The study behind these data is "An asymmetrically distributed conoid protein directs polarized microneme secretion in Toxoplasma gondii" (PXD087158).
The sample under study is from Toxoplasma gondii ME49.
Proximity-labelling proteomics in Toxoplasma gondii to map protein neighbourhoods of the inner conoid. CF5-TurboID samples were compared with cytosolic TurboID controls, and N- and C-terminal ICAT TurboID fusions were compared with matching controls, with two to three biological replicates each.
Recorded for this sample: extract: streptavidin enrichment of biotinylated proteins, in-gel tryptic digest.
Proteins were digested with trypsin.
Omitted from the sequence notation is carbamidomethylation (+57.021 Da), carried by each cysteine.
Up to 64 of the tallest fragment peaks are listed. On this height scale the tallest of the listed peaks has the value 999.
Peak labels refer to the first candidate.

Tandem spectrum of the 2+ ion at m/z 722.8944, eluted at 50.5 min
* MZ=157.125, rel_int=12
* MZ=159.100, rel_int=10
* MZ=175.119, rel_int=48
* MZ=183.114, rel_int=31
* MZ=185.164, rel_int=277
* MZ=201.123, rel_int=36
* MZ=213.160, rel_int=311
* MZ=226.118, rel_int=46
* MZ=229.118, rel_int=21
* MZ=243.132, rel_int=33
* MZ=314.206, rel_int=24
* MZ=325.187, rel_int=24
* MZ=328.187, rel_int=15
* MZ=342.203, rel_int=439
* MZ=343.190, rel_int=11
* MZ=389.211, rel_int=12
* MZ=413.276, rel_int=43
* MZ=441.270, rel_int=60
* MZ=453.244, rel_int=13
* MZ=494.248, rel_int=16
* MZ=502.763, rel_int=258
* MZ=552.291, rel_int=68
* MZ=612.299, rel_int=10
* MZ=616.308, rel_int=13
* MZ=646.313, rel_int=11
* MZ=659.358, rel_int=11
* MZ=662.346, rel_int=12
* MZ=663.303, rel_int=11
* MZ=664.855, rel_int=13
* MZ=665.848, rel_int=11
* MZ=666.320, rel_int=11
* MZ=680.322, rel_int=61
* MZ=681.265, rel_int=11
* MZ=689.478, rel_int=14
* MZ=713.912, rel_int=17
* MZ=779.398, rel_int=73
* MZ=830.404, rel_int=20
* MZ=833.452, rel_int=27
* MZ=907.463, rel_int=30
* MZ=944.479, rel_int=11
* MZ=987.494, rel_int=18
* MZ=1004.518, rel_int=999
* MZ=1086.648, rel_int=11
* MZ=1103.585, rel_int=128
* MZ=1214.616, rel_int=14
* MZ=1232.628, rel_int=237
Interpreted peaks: 175.119 (y1), 185.164 (a2), 201.123 (int EV-28), 213.160 (b2), 226.118 (int PQ), 229.118 (int EV), 243.132 (int IE), 314.206 (a3), 325.187 (int VPQ), 342.203 (b3), 389.211 (y3), 413.276 (a4), 441.270 (b4), 453.244 (int PQVQ), 494.248 (y8-17^2), 502.763 (y8^2), 552.291 (y9^2), 616.308 (int PQVQY), 663.303 (y5-17), 779.398 (y6), 907.463 (y7), 987.494 (y8-17), 1004.518 (y8), 1103.585 (y9), 1214.616 (y10-18), 1232.628 (y10)
Possible identities:
1. VIEVPQVQYVDR, near certain
PTMs: none
Chemical formula: C65H105N17O20
Intensity explained: 91%
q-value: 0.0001
Protein's organism: Toxoplasma gondii
Neutral mass: 1443.774 Da
Stretches of unproven order: V1-I2, V7-Y9, V10-D11